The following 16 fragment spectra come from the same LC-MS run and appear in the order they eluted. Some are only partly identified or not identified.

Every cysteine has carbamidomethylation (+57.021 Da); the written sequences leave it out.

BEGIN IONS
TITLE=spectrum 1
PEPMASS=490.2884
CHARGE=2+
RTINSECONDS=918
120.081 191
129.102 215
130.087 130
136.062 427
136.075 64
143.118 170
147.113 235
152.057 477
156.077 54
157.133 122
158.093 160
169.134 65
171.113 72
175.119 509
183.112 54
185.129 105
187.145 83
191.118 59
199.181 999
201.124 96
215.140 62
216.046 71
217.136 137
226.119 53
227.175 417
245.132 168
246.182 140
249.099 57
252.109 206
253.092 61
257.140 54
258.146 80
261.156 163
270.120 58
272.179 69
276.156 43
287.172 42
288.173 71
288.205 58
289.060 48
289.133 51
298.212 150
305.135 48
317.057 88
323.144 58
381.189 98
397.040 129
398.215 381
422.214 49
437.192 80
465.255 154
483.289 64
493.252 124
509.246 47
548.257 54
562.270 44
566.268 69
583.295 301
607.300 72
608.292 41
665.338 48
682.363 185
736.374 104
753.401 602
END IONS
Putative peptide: IIAVGQHNK, probability 99%
Marked peaks: 129.10 y1-H2O; 130.09 y1-NH3; 143.12 int(AV-CO); 147.11 y1; 157.13 int(IA-CO); 171.11 int(AV); 185.13 int(IA); 199.18 a2; 227.18 b2; 252.11 int(HN); 261.16 y2; 298.21 b3; 323.14 int(GQH); 381.19 y3-NH3; 398.22 y3; 422.21 int(VGQH); 437.19 int(GQHN); 509.25 y4-NH3; 566.27 y5-NH3; 583.30 y5; 665.34 y6-NH3; 682.36 y6; 736.37 y7-NH3; 753.40 y7

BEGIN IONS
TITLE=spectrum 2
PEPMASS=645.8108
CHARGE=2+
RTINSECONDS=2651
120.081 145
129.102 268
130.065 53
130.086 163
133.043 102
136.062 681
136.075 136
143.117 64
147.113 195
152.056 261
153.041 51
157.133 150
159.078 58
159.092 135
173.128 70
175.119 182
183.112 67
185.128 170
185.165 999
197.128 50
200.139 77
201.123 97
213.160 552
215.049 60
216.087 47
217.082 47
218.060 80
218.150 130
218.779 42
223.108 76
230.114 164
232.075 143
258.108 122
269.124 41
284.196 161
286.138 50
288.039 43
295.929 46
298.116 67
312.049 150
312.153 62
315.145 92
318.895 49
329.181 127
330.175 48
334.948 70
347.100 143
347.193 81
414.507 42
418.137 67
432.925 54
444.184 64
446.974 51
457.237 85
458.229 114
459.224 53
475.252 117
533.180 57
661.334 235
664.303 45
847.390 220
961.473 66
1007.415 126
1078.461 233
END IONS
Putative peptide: VLACGEWQEAK, probability 99%
Marked peaks: 129.10 y1-H2O; 130.09 y1-NH3; 133.04 immonium C(cam); 147.11 y1; 157.13 int(LA-CO); 159.09 immonium W; 185.13 int(LA); 185.17 a2; 200.14 y2-H2O; 201.12 y2-NH3; 213.16 b2; 218.06 int(CG); 218.15 y2; 230.11 int(QE-CO); 232.08 int(AC); 258.11 int(QE); 284.20 b3; 315.15 int(WQ); 329.18 y3-H2O; 347.10 int(CGE); 347.19 y3; 418.14 int(ACGE); 444.18 int(EWQ); 457.24 y4-H2O; 458.23 y4-NH3; 475.25 y4; 533.18 int(CGEW); 661.33 y5; 847.39 y7; 1007.42 y8; 1078.46 y9

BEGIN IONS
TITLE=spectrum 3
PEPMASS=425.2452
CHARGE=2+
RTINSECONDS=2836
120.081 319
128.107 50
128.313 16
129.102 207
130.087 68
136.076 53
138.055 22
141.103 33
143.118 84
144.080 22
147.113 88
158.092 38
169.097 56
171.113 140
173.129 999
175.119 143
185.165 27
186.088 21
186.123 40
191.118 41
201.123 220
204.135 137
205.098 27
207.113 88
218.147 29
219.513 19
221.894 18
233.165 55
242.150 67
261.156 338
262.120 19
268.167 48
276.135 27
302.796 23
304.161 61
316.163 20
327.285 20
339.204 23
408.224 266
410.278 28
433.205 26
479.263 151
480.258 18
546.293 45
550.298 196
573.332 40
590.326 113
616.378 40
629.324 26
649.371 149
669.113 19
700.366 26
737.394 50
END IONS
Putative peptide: SLVAAFGGK, probability 99%
Marked peaks: 120.08 immonium F; 129.10 y1-H2O; 130.09 y1-NH3; 143.12 int(VA-CO); 147.11 y1; 171.11 int(VA); 173.13 a2; 186.12 y2-H2O; 201.12 b2; 204.14 y2; 205.10 int(FG); 242.15 int(VAA); 261.16 y3; 262.12 int(FGG); 276.14 int(AFG); 408.22 y4; 479.26 y5; 550.30 y6; 649.37 y7

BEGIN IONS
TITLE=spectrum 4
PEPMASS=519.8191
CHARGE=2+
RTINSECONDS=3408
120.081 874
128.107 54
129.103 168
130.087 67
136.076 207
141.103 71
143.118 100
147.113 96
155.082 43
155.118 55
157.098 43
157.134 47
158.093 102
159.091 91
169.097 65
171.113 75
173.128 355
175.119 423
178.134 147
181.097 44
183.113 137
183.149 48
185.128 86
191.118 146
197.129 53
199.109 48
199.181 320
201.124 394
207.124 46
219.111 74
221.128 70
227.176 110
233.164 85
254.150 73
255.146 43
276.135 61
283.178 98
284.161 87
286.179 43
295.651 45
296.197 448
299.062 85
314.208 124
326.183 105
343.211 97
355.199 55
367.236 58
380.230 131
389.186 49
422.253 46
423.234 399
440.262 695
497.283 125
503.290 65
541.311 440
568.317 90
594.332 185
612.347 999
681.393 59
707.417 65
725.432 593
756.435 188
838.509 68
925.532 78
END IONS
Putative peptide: LSIIATPPAR, probability 99%
Marked peaks: 141.10 int(PA-CO); 157.13 int(IA-CO); 158.09 y1-NH3; 169.10 int(PA); 171.11 int(TP-CO); 173.13 a2; 175.12 y1; 181.10 int(TP-H2O); 183.11 b2-H2O; 185.13 int(IA); 199.11 int(TP); 199.18 int(II-CO); 201.12 b2; 227.18 int(II); 286.18 int(IAT); 296.20 b3-H2O; 314.21 b3; 326.18 y3-NH3; 343.21 y3; 422.25 y4-H2O; 423.23 y4-NH3; 440.26 y4; 541.31 y5; 594.33 y6-H2O; 612.35 y6; 707.42 y7-H2O; 725.43 y7; 838.51 y8

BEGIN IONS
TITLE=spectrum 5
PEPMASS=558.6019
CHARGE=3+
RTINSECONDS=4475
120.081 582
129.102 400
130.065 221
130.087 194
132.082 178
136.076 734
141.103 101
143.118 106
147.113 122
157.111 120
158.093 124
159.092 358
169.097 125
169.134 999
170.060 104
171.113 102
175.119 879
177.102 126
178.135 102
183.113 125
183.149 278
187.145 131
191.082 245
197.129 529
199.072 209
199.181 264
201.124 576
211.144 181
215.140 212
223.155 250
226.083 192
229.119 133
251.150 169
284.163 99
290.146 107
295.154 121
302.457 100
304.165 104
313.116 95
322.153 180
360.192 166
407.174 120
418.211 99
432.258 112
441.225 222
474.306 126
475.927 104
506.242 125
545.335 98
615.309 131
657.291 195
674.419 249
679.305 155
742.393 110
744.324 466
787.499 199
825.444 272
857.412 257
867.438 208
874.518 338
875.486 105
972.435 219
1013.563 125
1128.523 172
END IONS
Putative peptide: PVYWGVDLSSEHER, probability 99%
Marked peaks: 136.08 immonium Y; 158.09 y1-NH3; 159.09 immonium W; 169.13 a2; 175.12 y1; 197.13 b2; 304.17 y2; 360.19 b3; 407.17 int(YWG); 441.23 y3; 506.24 int(VYWG); 657.29 y5; 744.32 y6; 857.41 y7; 972.44 y8; 1128.52 y10

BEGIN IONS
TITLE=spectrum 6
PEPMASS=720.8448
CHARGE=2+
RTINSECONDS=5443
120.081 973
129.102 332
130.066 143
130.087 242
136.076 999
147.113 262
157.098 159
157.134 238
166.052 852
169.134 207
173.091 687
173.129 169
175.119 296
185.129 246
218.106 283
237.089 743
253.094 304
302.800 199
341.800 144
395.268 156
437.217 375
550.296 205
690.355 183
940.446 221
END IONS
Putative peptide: IAHDISAYSFVAM(+15.99), probability 90%
Marked peaks: 120.08 immonium F; 136.08 immonium Y; 157.13 a2; 166.05 y1; 173.09 y2-CH4SO; 185.13 b2; 237.09 y2; 253.09 int(HD); 437.22 b4; 550.30 b5; 690.36 b7-H2O; 940.45 b9-H2O

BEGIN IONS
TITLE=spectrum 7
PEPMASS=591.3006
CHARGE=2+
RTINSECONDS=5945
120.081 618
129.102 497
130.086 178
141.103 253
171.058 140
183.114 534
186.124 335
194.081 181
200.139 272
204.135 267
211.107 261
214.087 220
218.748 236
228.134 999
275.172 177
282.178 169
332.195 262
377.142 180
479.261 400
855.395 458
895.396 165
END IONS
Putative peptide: LNVGGFDFGAGK, probability 99%
Marked peaks: 120.08 immonium F; 129.10 y1-H2O; 130.09 y1-NH3; 186.12 y2-H2O; 200.14 a2; 204.14 y2; 211.11 b2-NH3; 228.13 b2; 275.17 y3; 332.20 y4; 479.26 y5; 855.40 y9

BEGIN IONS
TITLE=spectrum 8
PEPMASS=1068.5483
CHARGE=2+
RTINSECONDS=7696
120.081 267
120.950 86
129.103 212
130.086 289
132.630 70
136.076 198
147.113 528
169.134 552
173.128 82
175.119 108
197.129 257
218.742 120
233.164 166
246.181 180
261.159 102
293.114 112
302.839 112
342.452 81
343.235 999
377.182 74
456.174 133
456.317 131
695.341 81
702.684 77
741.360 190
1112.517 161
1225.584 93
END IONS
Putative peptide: IFTGAHNFHSIYEYLPVK, probability 90%
Marked peaks: 120.08 immonium F; 129.10 y1-H2O; 130.09 y1-NH3; 136.08 immonium Y; 147.11 y1; 169.13 int(PV-CO); 197.13 int(PV); 233.16 a2; 246.18 y2; 261.16 b2; 293.11 int(YE); 343.24 y3; 377.18 int(FTGA); 456.17 int(YEY); 456.32 y4; 741.36 b7; 1112.52 b10

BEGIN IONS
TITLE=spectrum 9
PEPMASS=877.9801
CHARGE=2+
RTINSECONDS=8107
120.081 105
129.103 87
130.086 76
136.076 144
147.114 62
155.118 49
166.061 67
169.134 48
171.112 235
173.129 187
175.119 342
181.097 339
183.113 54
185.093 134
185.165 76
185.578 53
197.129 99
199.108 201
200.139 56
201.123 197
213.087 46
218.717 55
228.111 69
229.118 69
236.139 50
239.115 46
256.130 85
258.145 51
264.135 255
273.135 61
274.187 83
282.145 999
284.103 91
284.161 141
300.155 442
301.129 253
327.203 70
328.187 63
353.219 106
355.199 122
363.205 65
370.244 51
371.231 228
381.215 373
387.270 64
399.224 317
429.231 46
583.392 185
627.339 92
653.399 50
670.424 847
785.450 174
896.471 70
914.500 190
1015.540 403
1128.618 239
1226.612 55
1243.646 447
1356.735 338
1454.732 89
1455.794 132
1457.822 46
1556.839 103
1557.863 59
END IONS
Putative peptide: PTTVIDLTEDSPVIVR, probability 99%
Marked peaks: 169.13 int(PV-CO); 171.11 a2; 173.13 int(TV-CO); 175.12 y1; 181.10 b2-H2O; 183.11 int(TV-H2O); 185.09 int(SP); 197.13 int(PV); 199.11 b2; 201.12 int(TV); 229.12 int(ID); 274.19 y2; 282.15 b3-H2O; 284.16 int(SPV); 300.16 b3; 328.19 int(VID); 370.24 y3-NH3; 371.23 a4; 381.22 b4-H2O; 387.27 y3; 399.22 b4; 429.23 int(TVID); 583.39 y5; 627.34 b6; 653.40 y6-NH3; 670.42 y6; 785.45 y7; 914.50 y8; 1015.54 y9; 1128.62 y10; 1226.61 y11-NH3; 1243.65 y11; 1356.74 y12; 1455.79 y13; 1556.84 y14

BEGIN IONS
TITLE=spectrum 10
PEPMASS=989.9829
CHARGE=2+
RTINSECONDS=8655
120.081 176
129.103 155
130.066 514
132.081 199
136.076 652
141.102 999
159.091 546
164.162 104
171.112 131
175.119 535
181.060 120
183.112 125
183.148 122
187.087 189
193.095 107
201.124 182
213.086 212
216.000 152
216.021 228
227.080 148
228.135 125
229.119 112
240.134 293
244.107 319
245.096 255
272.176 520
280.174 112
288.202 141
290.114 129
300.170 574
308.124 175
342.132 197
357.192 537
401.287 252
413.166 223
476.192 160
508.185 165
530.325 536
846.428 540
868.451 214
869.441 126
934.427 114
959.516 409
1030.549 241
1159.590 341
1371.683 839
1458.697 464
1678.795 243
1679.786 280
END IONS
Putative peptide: IWGYSPDEALSNDELIR selected as M+1, probability 99%
Marked peaks: 136.08 immonium Y; 159.09 immonium W; 175.12 y1; 183.11 int(LS-H2O); 201.12 int(LS); 213.09 int(PD); 244.11 int(WG); 272.18 a2; 288.20 y2; 290.11 int(GYS-H2O); 300.17 b2; 308.12 int(GYS); 342.13 int(PDE); 357.19 b3; 401.29 y3; 413.17 int(PDEA); 530.33 y4; 846.43 y7; 959.52 y8; 1030.55 y9; 1159.59 y10; 1371.68 y12; 1458.70 y13; 1678.80 y15; 1679.79 y15+i

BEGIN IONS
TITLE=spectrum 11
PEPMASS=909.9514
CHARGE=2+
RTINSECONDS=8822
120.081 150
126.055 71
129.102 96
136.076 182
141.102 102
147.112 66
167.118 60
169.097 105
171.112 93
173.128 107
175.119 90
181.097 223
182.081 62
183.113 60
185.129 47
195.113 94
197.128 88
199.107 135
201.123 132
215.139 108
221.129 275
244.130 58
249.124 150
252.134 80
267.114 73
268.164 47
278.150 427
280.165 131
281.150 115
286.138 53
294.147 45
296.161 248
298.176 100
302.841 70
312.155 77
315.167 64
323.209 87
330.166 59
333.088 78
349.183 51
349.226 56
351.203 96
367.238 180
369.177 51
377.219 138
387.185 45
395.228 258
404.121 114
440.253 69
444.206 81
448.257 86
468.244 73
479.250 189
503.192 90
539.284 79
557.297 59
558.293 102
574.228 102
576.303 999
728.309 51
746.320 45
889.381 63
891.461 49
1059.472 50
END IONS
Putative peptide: EISGVAGCDVAIAPPTVY, probability 99%
Marked peaks: 136.08 immonium Y; 182.08 y1; 215.14 a2; 244.13 int(SGV); 278.15 int(PPT-H2O); 280.17 int(PTV-H2O); 281.15 y2; 286.14 int(DVA); 296.16 int(PPT); 298.18 int(PTV); 312.16 b3-H2O; 315.17 int(SGVA); 330.17 b3; 333.09 int(GCD); 369.18 b4-H2O; 387.19 b4; 395.23 int(PPTV); 404.12 int(AGCD); 468.24 b5-H2O; 479.25 y4; 539.28 b6-H2O; 557.30 b6; 558.29 y5-H2O; 576.30 y5; 889.38 b9; 1059.47 b11

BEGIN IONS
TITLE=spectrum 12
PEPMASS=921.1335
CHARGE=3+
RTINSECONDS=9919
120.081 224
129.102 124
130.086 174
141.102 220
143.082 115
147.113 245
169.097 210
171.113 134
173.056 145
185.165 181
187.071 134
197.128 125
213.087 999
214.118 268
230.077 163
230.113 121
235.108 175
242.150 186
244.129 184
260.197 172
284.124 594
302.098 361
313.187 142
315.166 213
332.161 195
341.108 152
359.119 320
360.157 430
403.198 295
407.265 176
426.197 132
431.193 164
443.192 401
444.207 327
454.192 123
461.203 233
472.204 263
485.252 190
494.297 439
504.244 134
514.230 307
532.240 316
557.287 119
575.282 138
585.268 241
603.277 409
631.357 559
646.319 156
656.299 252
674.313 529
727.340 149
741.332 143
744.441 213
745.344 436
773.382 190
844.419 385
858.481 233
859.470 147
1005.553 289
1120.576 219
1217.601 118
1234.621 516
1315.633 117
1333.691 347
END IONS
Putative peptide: APDFTAAAVLGN(+0.98)GEIVNDFNLHSFIK, probability 90%
Marked peaks: 120.08 immonium F; 129.10 y1-H2O; 130.09 y1-NH3; 141.10 a2; 143.08 int(AA); 147.11 y1; 169.10 b2; 171.11 int(AV); 173.06 int(GN(+0.98)); 187.07 int(GE); 213.09 int(PD); 214.12 int(VN); 230.08 int(ND); 235.11 int(SF); 242.15 int(AAV); 244.13 int(TAA); 260.20 y2; 284.12 b3; 302.10 int(N(+0.98)GE); 313.19 int(AAAV); 315.17 int(TAAA); 359.12 int(GN(+0.98)GE); 360.16 int(PDF); 403.20 a4; 407.27 y3; 431.19 b4; 461.20 int(PDFT); 485.25 int(LHSF); 494.30 y4; 504.24 a5; 514.23 b5-H2O; 532.24 b5; 575.28 a6; 585.27 b6-H2O; 603.28 b6; 631.36 y5; 646.32 a7; 656.30 b7-H2O; 674.31 b7; 727.34 b8-H2O; 744.44 y6; 745.34 b8; 844.42 b9; 858.48 y7; 1005.55 y8; 1120.58 y9; 1217.60 y10-NH3; 1234.62 y10; 1333.69 y11

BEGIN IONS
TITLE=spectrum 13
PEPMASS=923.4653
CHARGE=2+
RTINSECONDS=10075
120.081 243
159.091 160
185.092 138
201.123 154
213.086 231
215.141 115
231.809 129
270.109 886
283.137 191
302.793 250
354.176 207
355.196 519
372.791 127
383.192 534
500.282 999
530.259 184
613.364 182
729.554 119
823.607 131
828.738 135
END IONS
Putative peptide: (+26.02)-EGGIFWMDSLAIPANAK, probability 40%
Marked peaks: 120.08 immonium F; 159.09 immonium W; 185.09 a2; 201.12 y2-NH3; 213.09 b2; 270.11 b3; 283.14 int(PAN); 354.18 int(PANA); 355.20 a4; 383.19 b4; 500.28 y5; 530.26 b5; 613.36 y6

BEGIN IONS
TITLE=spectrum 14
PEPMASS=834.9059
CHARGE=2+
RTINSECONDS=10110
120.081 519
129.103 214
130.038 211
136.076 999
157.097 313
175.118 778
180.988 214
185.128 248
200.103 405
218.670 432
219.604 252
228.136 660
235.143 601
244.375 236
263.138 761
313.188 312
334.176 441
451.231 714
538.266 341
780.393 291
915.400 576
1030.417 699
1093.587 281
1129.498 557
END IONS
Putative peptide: AGVQALVDFMADFER, probability 90%
Marked peaks: 120.08 immonium F; 129.10 int(GV-CO); 157.10 int(GV); 175.12 y1; 185.13 int(AL); 200.10 int(QA); 228.14 b3; 313.19 int(QAL); 451.23 y3; 915.40 y7; 1030.42 y8; 1129.50 y9

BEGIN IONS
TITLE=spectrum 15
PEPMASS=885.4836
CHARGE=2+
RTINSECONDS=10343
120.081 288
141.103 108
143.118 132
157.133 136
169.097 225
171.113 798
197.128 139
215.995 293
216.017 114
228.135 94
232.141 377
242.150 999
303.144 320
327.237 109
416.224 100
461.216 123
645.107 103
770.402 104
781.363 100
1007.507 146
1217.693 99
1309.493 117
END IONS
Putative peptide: VAAIPALQQVSEFIHF, probability 70%
Marked peaks: 120.08 immonium F; 141.10 int(PA-CO); 143.12 a2; 169.10 int(PA); 171.11 b2; 228.14 int(QV); 242.15 b3; 303.14 y2; 416.22 y3

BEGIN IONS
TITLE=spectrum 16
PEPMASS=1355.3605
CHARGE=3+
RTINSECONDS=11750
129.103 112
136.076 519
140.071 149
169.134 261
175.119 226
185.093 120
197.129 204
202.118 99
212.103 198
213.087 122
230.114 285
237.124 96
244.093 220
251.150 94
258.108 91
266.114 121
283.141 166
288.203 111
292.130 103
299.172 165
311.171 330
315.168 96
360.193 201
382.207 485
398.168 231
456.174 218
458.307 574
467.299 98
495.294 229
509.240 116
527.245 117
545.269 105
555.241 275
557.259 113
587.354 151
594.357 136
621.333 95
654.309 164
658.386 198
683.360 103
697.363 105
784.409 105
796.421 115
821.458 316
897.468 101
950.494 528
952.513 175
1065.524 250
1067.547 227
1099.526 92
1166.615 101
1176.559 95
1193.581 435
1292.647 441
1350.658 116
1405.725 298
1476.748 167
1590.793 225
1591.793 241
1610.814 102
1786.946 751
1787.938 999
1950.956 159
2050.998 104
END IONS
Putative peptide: QTAN(+0.98)GVVDAFIHILEQYLTYPVNALVQDEYAEGLLR, probability 90%
Marked peaks: 136.08 immonium Y; 169.13 int(PV-CO); 175.12 y1; 197.13 int(PV); 202.12 a2; 212.10 b2-H2O; 213.09 b2-NH3; 230.11 b2; 244.09 int(QD); 251.15 int(IH); 258.11 int(EQ); 283.14 b3-H2O; 288.20 y2; 292.13 int(QY); 299.17 int(NAL); 311.17 int(PVN); 360.19 int(YPV); 382.21 int(PVNA); 398.17 b4-H2O; 456.17 b5-NH3; 458.31 y4; 495.29 int(PVNAL); 555.24 b6-NH3; 587.35 y5; 594.36 int(PVNALV); 654.31 b7-NH3; 658.39 y6; 796.42 b15-H2O²⁺; 821.46 y7; 950.49 y8; 1065.52 y9; 1099.53 b11-H2O; 1176.56 y10-NH3; 1193.58 y10; 1292.65 y11; 1350.66 b13-NH3; 1405.73 y12; 1476.75 y13; 1590.79 y14; 1591.79 b15-H2O; 1786.95 y16; 1787.94 y31-NH3²⁺

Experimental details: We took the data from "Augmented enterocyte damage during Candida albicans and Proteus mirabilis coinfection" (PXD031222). Organisms in this study: Candida albicans and Proteus mirabilis HI4320. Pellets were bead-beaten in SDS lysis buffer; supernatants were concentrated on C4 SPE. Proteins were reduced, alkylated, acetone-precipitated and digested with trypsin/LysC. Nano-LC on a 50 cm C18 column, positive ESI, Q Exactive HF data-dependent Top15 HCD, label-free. The sample: strain: HI4320; medium: KBM cell culture medium; treatment: none (unconditioned medium); time: 5 h. The peptides come from proteins digested with trypsin. The instrument used was Q Exactive HF.